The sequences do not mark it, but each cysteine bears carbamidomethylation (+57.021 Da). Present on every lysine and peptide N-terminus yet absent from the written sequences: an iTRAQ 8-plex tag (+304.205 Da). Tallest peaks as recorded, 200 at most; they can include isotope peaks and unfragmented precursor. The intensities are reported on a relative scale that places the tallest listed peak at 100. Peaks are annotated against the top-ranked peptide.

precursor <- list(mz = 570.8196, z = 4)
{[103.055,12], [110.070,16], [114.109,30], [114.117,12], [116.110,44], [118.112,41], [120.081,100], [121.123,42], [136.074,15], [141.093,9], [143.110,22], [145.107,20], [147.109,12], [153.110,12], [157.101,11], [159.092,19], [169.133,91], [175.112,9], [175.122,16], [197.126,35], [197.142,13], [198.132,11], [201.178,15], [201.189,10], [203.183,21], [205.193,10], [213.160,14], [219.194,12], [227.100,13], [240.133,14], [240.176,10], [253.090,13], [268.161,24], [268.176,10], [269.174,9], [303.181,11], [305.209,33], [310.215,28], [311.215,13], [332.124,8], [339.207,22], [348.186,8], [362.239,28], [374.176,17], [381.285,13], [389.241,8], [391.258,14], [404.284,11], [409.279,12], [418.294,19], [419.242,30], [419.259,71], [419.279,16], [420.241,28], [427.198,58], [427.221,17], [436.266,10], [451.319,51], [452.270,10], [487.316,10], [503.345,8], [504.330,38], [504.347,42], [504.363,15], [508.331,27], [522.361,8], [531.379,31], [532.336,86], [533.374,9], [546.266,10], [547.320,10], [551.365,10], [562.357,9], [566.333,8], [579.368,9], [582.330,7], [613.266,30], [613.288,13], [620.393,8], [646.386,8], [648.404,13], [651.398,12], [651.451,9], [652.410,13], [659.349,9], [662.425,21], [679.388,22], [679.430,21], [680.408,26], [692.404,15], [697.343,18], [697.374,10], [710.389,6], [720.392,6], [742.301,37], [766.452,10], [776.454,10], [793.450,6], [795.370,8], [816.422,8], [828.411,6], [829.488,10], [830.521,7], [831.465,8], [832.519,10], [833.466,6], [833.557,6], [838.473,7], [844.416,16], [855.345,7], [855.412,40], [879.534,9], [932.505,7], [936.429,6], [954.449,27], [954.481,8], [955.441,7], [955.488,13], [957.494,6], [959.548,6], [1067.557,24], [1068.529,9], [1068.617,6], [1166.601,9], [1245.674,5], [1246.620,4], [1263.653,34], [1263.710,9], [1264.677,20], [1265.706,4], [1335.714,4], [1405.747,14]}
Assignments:
  175.122 y1 +R
  427.198 y3 +HD
  613.266 y5 +AD
  742.301 y6 +E
  855.412 y7 +I
  954.449 y8 +V
  1067.557 y9 +L
  1166.601 y10 +V
  1263.653 y11 +P
  1405.747 y13 +AA
  362.239 b1 +G
  419.259 b2 +G
  532.336 b3 +L
  776.454 b5 +FP
  1245.674 y11-H2O
  1246.620 y11-NH3
  659.349 y12-NH3++
  391.258 a2
  504.347 a3
  240.133 int(AAP)
  409.279 int(PVLV)
  522.361 int(PVLVI)
  110.070 immonium H
  305.209 whole tag
  114.109 reporter
  114.117 reporter
  116.110 reporter
  118.112 reporter
Putative peptide: GGLFPVAAPVLVIEADHDR (0.99)
Elemental formula: C97[13C]7H166N27[15N]O29
Calculated monoisotopic mass: 2279.2581 Da
Share of listed intensity explained: 33%
Bonds covered: 14 of 18
Protein match: Deoxynucleoside kinase domain-containing protein (TK2, A0ABI7W428)
Position in protein: 282-300
Species: Felis catus

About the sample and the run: Sample source (organism): Felis catus. Sample details: time: 7 days post-infection. The proteins underwent trypsin digestion. The peptides were measured on TripleTOF 5600.